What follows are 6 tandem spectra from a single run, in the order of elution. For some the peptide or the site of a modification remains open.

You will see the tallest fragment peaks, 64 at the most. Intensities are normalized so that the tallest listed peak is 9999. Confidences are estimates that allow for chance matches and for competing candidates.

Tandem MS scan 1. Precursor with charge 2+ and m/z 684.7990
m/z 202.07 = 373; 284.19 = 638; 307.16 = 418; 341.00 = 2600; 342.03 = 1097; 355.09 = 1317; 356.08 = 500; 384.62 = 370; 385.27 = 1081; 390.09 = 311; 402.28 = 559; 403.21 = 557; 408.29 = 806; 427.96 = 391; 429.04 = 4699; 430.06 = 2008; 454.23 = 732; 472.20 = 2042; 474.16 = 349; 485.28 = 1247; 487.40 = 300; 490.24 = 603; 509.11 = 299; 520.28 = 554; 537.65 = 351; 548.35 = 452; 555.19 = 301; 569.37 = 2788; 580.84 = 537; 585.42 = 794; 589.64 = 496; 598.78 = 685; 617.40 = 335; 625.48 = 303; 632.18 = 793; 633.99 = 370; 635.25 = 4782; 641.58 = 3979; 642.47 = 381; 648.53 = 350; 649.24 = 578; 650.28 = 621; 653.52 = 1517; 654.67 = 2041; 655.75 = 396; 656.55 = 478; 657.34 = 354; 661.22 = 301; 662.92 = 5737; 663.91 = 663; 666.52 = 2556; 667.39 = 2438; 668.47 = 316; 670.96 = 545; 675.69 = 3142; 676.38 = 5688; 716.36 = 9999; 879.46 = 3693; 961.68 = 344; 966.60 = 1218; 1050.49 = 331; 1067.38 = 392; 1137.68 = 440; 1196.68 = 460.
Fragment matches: 390.09 [y4], 548.35 [y6], 716.36 [y8], 879.46 [y9], 966.60 [y10], 1196.68 [y12], 490.24 [b4], 653.52 [b5], 284.19 [b2-H2O], 385.27 [b3-H2O], 472.20 [b4-H2O], 635.25 [b5-H2O], 675.69 [p-H2O^2]
Likeliest peptide: [Carbamyl]-EETSYPASAAGDK (confidence 75%)

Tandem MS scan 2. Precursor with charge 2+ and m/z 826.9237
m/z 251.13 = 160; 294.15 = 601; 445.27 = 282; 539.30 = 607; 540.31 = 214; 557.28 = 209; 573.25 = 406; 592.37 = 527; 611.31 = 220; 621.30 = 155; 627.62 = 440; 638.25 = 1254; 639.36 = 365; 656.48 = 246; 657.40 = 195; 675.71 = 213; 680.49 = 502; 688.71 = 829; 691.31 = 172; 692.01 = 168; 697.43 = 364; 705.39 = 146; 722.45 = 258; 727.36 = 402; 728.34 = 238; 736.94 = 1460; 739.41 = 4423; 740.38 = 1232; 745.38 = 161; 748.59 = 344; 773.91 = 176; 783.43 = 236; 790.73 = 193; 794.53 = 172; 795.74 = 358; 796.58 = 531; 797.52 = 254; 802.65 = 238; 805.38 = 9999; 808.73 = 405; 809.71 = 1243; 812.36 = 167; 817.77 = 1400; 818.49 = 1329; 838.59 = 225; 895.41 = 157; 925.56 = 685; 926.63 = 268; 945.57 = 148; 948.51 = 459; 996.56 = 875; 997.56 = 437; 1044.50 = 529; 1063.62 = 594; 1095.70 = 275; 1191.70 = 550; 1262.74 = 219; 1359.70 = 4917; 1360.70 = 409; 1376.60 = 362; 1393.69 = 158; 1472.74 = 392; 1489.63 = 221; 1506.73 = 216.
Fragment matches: 445.27 [y4], 592.37 [y5], 948.51 [y8], 1063.62 [y9], 1262.74 [y11], 1359.70 [y12], 680.49 [y12^2], 1472.74 [y13], 736.94 [y13^2], 294.15 [b2], 705.39 [b6], 1393.69 [b12], 1506.73 [b13], 573.25 [b5-NH3], 1044.50 [b9-NH3], 1376.60 [b12-NH3], 1489.63 [b13-NH3], 817.77 [p-H2O^2], 1360.70 [y12 isotope]
Likeliest peptide: [Carbamyl]-HLPAQDEQVFNAIK (confidence 85%)
Modified residues: carbamylation on the N-terminus; Theoretical neutral mass: 1651.8318 Da

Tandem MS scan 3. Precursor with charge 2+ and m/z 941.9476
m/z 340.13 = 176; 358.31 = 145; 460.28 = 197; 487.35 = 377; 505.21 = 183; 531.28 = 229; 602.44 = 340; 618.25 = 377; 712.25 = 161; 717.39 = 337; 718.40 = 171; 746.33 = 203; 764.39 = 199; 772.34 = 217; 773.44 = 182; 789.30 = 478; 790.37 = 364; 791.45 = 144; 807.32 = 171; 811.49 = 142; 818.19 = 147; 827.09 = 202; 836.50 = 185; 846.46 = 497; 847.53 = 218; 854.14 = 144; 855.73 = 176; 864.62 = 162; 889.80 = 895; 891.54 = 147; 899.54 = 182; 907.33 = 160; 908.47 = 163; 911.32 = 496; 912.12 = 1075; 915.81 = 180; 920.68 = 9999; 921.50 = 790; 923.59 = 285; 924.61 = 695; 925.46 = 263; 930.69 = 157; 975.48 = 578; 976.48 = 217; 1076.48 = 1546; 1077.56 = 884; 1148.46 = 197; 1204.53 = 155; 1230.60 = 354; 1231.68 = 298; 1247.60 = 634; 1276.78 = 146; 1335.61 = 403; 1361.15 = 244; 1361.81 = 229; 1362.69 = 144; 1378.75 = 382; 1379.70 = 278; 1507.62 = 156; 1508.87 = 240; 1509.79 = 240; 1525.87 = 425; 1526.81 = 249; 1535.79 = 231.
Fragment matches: 460.28 [y4], 531.28 [y5], 602.44 [y6], 717.39 [y7], 846.46 [y8], 975.48 [y9], 1076.48 [y10], 1247.60 [y11], 1378.75 [y12], 1525.87 [y13], 908.47 [b9], 1230.60 [y11-NH3], 1508.87 [y13-NH3], 487.35 [b6-H2O], 618.25 [b7-H2O], 789.30 [b8-H2O], 1335.61 [b13-NH3], 1535.79 [b15-NH3], 718.40 [y7 isotope], 847.53 [y8 isotope], 976.48 [y9 isotope], 1077.56 [y10 isotope], 1231.68 [y11-NH3 isotope], 1379.70 [y12 isotope], 1509.79 [y13-NH3 isotope], 1526.81 [y13 isotope]
Likeliest peptide: TGAGAFMK[Carbamyl]TEEDAAELAK (confidence 90%)
Modified residues: carbamylation on K8; Theoretical neutral mass: 1881.8778 Da

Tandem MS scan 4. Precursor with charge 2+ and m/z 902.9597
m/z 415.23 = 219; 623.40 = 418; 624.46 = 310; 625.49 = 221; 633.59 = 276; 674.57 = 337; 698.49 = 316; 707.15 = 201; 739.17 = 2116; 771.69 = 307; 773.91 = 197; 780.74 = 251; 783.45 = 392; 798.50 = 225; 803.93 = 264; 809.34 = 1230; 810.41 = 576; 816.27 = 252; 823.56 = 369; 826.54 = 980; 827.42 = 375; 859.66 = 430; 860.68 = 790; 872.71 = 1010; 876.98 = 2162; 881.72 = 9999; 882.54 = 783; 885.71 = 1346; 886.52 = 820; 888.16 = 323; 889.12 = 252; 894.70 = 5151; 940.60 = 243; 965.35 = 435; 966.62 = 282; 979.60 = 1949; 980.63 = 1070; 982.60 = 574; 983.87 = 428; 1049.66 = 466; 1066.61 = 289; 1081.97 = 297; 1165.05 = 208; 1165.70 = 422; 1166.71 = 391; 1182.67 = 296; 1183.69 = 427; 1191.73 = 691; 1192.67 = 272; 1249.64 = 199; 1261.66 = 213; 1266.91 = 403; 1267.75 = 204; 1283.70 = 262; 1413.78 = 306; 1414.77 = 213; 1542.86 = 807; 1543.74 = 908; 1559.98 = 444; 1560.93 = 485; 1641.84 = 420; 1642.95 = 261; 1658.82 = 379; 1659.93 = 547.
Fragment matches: 623.40 [y5], 823.56 [y7], 979.60 [y9], 1191.73 [y11], 674.57 [y12^2], 739.17 [y13^2], 826.54 [b7], 982.60 [b9], 1182.67 [b11], 1283.70 [b12], 1559.98 [b14], 1658.82 [b15], 809.34 [b7-NH3], 1066.61 [b10-NH3], 1165.70 [b11-NH3], 1413.78 [b13-NH3], 1542.86 [b14-NH3], 1641.84 [b15-NH3], 798.50 [a7], 810.41 [b7-NH3 isotope], 827.42 [b7 isotope], 980.63 [y9 isotope], 1166.71 [b11-NH3 isotope], 1192.67 [y11 isotope], 1414.77 [b13-NH3 isotope], 1543.74 [b14-NH3 isotope], 1560.93 [b14 isotope], 1642.95 [b15-NH3 isotope]
Likeliest peptide: [Carbamyl]-GVEERPDGVTVTFEVK (confidence 85%)
Modified residues: carbamylation on the N-terminus; Theoretical neutral mass: 1803.9003 Da

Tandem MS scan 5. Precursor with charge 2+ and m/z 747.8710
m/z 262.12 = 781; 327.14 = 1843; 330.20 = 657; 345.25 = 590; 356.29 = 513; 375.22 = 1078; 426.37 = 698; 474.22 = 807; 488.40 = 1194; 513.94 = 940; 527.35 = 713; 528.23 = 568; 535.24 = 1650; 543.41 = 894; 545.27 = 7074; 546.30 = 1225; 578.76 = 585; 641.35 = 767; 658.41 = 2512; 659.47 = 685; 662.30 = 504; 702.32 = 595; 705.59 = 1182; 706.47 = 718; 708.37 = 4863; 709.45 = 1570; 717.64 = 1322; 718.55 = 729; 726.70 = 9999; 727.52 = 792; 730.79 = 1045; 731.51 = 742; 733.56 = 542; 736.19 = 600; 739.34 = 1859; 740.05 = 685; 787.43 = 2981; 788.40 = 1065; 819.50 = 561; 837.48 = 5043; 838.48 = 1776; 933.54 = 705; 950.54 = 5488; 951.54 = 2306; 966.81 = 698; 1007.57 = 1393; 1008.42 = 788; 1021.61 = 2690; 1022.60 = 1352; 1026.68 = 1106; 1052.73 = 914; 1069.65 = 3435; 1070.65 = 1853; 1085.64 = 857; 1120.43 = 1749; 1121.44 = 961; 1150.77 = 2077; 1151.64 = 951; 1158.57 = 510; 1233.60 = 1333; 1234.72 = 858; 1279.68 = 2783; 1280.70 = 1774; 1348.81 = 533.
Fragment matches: 262.12 [y2], 375.22 [y3], 488.40 [y4], 708.37 [y6], 837.48 [y7], 950.54 [y8], 1021.61 [y9], 1150.77 [y10], 1279.68 [y11], 345.25 [b3], 474.22 [b4], 658.41 [b6], 787.43 [b7], 1007.57 [b9], 1120.43 [b10], 1233.60 [b11], 1348.81 [b12], 819.50 [y7-H2O], 933.54 [y8-NH3], 327.14 [b3-H2O], 641.35 [b6-NH3], 545.27 [b5 or y5], 659.47 [b6 isotope], 709.45 [y6 isotope], 788.40 [b7 isotope], 838.48 [y7 isotope], 951.54 [y8 isotope], 1008.42 [b9 isotope], 1022.60 [y9 isotope], 1121.44 [b10 isotope], 1151.64 [y10 isotope], 1234.72 [b11 isotope], 1280.70 [y11 isotope]
Likeliest peptide: [Carbamidomethyl]-SAEEALEYGLIDK (confidence 65%)

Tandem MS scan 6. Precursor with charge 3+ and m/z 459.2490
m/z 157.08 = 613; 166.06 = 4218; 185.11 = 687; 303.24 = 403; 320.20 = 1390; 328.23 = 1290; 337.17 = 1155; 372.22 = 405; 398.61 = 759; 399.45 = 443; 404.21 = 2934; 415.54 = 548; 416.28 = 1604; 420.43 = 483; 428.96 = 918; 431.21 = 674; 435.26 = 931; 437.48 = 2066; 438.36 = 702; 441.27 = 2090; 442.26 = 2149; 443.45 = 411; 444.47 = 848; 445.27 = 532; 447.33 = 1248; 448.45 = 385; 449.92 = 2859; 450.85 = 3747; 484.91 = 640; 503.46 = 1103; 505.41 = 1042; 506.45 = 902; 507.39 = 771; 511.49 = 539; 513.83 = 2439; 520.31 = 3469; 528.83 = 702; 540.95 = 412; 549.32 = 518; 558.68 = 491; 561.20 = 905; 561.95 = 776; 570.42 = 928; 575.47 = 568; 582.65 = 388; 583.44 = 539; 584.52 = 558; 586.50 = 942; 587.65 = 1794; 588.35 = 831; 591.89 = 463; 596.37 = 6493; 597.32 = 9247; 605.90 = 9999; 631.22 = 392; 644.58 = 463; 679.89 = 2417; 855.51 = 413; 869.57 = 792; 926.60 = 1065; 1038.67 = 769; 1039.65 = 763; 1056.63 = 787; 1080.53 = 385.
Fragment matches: 166.06 [y1], 337.17 [y2], 503.46 [y9^2], 596.37 [y11^2], 185.11 [b2], 442.26 [b5], 869.57 [b9], 435.26 [b9^2], 926.60 [b10], 520.31 [b11^2], 605.90 [b12^2], 404.21 [b12^3], 320.20 [y2-NH3], 157.08 [a2], 561.20 [y10^2 or y5-NH3], 597.32 [b12-H2O^2 or b12-NH3^2], 443.45 [b5 isotope]
Likeliest peptide: ALADAAREAGLK[Carbamyl]F (confidence 90%)
Modified residues: carbamylation on K12; Theoretical neutral mass: 1374.7256 Da

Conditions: The biological material was derived from Bacillus subtilis subsp. subtilis str. 168. Experimental condition: strain: 168 trp+; material: cells; extract: Lys-C digest; method: LTQ Orbitrap Elite, CID. Fragmentation by CID. Fragments were measured at unit resolution, so match them within 0.5 m/z.